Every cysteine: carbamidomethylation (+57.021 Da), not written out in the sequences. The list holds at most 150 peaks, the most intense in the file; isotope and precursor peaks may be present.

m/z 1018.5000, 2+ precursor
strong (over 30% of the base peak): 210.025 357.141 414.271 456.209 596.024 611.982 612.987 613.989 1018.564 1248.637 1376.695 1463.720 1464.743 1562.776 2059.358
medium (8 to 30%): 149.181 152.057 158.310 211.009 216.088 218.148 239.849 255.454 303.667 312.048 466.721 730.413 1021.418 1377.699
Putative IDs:
* GSETVVSGASCTTNSLAPVAK 0.90
Modifications: only the fixed ones | Calculated mass: 2034.9892 Da | Error: -1.8 ppm | Bonds covered: 6 of 20 | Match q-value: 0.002 | Neutral mass: 2034.985 Da
Interpreted peaks:
- 218.148: y2
- 414.271: y4
- 1248.637: y12
- 1376.695: y14
- 1463.720: y15
- 1562.776: y16
- 357.141: b4-H2O
- 456.209: b5-H2O
- 1377.699: y14+i

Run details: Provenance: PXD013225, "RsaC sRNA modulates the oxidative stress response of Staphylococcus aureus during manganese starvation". Sample: Staphylococcus aureus. Sample conditions: material: cytoplasmic proteins; method: label-free nanoLC-MS/MS. Cleavage enzyme: trypsin.